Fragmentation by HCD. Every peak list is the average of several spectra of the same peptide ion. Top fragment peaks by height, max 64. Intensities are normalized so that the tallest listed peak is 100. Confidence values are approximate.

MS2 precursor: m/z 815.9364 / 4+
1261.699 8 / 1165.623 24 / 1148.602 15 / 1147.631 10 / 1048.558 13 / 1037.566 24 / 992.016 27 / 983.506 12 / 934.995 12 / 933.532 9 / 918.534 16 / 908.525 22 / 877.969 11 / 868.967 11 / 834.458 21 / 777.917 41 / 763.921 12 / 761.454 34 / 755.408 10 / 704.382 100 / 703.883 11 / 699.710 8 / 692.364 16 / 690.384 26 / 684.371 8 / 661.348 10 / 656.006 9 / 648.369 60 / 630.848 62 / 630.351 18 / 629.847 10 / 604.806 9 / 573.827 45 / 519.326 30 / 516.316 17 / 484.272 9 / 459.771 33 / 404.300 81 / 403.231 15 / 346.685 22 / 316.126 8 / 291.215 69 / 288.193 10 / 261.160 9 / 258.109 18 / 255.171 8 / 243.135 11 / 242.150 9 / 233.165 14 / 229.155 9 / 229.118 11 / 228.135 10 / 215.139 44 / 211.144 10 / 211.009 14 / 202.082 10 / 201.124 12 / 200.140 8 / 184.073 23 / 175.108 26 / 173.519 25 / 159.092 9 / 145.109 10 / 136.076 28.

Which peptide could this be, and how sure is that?
[iTRAQ4plex]-K[iTRAQ4plex]C[Carbamidomethyl]DLLIDNFFLSNNIQEFIEDIK[iTRAQ4plex]
How sure: 0.99

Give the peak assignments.
* 145.109 = intact tag
* 184.073 = int SN-18
* 200.140 = int NI-28
* 201.124 = int LS
* 202.082 = int SN
* 215.139 = int IE-28
* 228.135 = int NI
* 229.118 = int DL
* 233.165 = int FL-28
* 242.150 = int IQ
* 243.135 = int IE
* 258.109 = int QE
* 261.160 = int FL
* 291.215 = y(1)
* 316.126 = int SNN
* 346.685 = b(3)(2+)
* 403.231 = b(4)(2+)
* 404.300 = y(2)
* 459.771 = b(5)(2+)
* 516.316 = b(6)(2+)
* 519.326 = y(3)
* 573.827 = b(7)(2+)
* 630.351 = y(4)-18
* 630.848 = b(8)(2+)
* 648.369 = y(4)
* 692.364 = b(3)
* 704.382 = b(9)(2+)
* 761.454 = y(5)
* 777.917 = b(10)(2+)
* 834.458 = b(11)(2+)
* 868.967 = b(12)-18(2+)
* 877.969 = b(12)(2+)
* 908.525 = y(6)
* 918.534 = b(5)
* 934.995 = b(13)(2+)
* 983.506 = b(14)-17(2+)
* 992.016 = b(14)(2+)
* 1037.566 = y(7)
* 1048.558 = b(15)(2+)
* 1148.602 = y(8)-17
* 1165.623 = y(8)